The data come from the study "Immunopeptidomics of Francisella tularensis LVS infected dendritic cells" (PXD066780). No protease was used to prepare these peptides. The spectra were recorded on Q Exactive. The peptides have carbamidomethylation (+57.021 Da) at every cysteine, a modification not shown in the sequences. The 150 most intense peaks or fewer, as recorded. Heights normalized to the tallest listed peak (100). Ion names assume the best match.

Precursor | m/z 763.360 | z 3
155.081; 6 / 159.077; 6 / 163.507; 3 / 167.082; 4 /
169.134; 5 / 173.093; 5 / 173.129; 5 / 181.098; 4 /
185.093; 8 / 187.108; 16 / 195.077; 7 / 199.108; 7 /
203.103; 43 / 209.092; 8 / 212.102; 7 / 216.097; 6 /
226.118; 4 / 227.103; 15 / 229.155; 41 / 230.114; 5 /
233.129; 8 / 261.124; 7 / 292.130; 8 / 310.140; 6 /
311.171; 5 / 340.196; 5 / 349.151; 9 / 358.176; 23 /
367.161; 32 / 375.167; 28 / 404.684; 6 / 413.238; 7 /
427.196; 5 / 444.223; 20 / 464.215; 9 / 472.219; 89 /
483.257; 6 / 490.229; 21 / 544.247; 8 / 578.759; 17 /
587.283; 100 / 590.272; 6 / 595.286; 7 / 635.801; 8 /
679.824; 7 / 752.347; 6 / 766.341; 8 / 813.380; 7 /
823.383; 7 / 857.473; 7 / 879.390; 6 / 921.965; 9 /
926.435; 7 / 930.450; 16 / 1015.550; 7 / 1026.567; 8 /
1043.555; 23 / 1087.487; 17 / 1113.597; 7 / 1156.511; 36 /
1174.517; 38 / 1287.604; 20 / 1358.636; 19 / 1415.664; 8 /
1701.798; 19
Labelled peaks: y2 +NP at 230.114; y4 +PY at 490.229; y5 +P at 587.283; b2 +(-17.03)-QP at 209.092; b3 +T at 310.140; b4 +G at 367.161; b5 +P at 464.215; b10 at 1087.487; b10 2+ at 544.247; b11 +S at 1174.517; b12 +L at 1287.604; b13 +A at 1358.636; b13 2+ at 679.824; b14 +G at 1415.664; b17 +ASQ at 1701.798; y2-H2O at 212.102; y3-H2O at 375.167; y4-H2O at 472.219; b3-H2O at 292.130; b4-H2O at 349.151; b11-H2O at 1156.511; b11-H2O 2+ at 578.759; a2 at 181.098; internal-GP at 155.081; internal-TG at 159.077; internal-PT at 199.108; internal-SQ at 216.097; internal-QP at 226.118; internal-PY-CO at 233.129; internal-PY at 261.124; internal-PPY at 358.176
Peptide: (-17.03)-QPTGPPPYHESLAGASQPPYNP
Estimated probability: 0.99
Explained intensity: 63%
Cleavages seen: 12 of 21
Protein match: Protein shisa-5 (Shisa5, Q9D7I0)
Position in protein: 204-225
Species: Mus musculus
Measured neutral mass: 2287.058 Da
Residues the ladder does not order: Q1-P2, P6-E10, A15-Q17, P19-Y20, N21-P22